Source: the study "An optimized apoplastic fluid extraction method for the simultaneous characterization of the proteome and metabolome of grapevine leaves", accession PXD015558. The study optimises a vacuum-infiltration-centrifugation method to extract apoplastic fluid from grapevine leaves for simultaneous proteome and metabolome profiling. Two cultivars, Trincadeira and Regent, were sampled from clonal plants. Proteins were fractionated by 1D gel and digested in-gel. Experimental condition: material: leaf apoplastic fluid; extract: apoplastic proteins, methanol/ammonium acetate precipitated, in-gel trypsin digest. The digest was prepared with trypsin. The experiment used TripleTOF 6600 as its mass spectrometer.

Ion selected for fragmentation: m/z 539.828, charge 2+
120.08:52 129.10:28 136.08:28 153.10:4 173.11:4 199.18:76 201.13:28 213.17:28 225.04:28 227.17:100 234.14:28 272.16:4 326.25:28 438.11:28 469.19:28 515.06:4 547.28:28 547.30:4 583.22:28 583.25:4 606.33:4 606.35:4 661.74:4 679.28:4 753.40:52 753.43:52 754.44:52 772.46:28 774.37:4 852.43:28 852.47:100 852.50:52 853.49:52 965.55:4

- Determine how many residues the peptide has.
  Its length is 10 residues.

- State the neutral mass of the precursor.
  First m/z − 1.00728, then × 2: 1077.641 Da.

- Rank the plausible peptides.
  LLVFTSIASK, probability 99%

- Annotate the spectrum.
  120.08 -> imm(F) | 129.10 -> y1-H2O | 199.18 -> a2 | 227.17 -> b2 | 234.14 -> y2 | 272.16 -> SIA internal | 326.25 -> b3 | 606.35 -> y6 | 753.43 -> y7 | 852.47 -> y8 | 965.55 -> y9

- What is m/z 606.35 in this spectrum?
  m/z 606.35 is due to y6, that is, the last 6 residues (TSIASK), charge 1+.